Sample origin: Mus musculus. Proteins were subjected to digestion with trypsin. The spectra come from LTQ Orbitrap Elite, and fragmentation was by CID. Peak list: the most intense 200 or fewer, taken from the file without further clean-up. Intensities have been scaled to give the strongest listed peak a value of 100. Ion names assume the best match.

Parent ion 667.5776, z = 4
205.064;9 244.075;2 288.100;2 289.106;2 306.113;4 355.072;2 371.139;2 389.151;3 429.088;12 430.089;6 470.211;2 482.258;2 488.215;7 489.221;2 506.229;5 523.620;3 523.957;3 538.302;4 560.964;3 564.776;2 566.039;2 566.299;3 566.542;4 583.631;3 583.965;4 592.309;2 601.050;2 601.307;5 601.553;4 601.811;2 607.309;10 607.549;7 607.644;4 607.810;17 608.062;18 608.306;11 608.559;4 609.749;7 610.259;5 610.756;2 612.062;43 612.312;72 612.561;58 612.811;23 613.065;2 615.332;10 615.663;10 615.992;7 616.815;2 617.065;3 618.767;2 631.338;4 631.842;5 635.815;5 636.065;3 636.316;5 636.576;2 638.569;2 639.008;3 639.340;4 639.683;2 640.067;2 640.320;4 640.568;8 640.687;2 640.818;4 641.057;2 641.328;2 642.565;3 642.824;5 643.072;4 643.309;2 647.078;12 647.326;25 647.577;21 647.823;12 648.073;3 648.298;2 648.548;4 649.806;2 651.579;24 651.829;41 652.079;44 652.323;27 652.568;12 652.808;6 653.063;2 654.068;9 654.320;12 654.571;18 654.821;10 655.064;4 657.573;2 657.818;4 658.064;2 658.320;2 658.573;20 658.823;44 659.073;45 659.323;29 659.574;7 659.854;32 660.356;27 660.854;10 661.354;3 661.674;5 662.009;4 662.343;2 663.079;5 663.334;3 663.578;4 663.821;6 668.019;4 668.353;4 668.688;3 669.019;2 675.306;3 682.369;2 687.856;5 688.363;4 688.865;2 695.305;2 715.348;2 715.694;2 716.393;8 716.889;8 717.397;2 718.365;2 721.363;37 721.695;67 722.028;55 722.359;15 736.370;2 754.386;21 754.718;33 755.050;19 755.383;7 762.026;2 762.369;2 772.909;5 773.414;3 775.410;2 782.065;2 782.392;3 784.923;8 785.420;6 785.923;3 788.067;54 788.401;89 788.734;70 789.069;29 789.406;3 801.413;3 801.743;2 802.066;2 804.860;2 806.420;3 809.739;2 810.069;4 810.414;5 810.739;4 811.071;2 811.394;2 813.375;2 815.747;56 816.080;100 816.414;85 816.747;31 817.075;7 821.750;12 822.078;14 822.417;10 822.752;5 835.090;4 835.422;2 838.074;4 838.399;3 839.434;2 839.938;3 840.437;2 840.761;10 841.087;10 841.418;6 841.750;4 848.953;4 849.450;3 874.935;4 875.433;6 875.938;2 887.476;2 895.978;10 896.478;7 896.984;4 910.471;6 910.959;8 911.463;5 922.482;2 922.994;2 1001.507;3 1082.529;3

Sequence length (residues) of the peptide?
24 amino acid residues.

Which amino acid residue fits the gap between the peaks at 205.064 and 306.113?
Subtraction gives 101.049, which matches the residue mass of threonine (T) (101.048).

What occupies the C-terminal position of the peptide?
Arginine (R).

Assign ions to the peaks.
205.064 is b(2), 288.100 is b(3)-H2O, 306.113 is b(3), 389.151 is b(4)-H2O, 488.215 is b(5)-H2O, 489.221 is b(5)-H2O+i, 506.229 is b(5), 523.620 is y(14)(3+), 523.957 is y(14)(3+)+i, 538.302 is y(10)(2+), 566.299 is y(15)(3+), 609.749 is b(11)-H2O(2+), 610.259 is b(11)-NH3(2+), 610.756 is b(11)-NH3(2+)+i, 615.332 is y(16)(3+), 615.663 is y(16)(3+)+i, 615.992 is y(16)(3+)+2i, 618.767 is b(11)(2+), 631.338 is y(11)(2+), 631.842 is y(11)(2+)+i, 639.008 is y(17)(3+), 639.340 is y(17)(3+)+i, 651.579 is precursor-CH4SO(4+), 651.829 is precursor-CH4SO(4+)+i, 652.079 is precursor-CH4SO(4+)+2i, 659.854 is y(12)(2+), 660.356 is y(12)(2+)+i, 660.854 is y(12)(2+)+2i, 661.354 is y(12)(2+)+3i, 663.079 is precursor-H2O(4+), 663.334 is precursor-NH3(4+), 675.306 is b(12)(2+), 695.305 is b(13)-NH3(2+), 716.393 is y(13)(2+), 716.889 is y(13)(2+)+i, 717.397 is y(13)(2+)+2i, 721.363 is y(19)(3+), 721.695 is y(19)(3+)+i, 722.028 is y(19)(3+)+2i, 722.359 is y(19)(3+)+3i, 754.386 is y(20)(3+), 754.718 is y(20)(3+)+i, 755.050 is y(20)(3+)+2i, 755.383 is y(20)(3+)+3i, 784.923 is y(14)(2+), 785.420 is y(14)(2+)+i, 785.923 is y(14)(2+)+2i, 788.067 is y(21)(3+), 788.401 is y(8)-H2O, 789.406 is y(8)-H2O+i, 806.420 is y(8), 821.750 is y(22)(3+), 822.078 is y(22)(3+)+i, 822.417 is y(22)(3+)+2i, 822.752 is y(22)(3+)+3i, 840.761 is y(23)(3+), 848.953 is y(15)(2+), 849.450 is y(15)(2+)+i, 922.482 is y(16)(2+), 1001.507 is y(18)(2+)

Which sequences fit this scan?
M[Oxidation]GTTVC[Carbamidomethyl]SAFQHLGWIRPGLGYGSR - firm, 99%

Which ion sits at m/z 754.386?
Assignment for m/z 754.386: y(20)(3+), i.e. the last 20 residues (VCSAFQHLGWIRPGLGYGSR), charge 3+.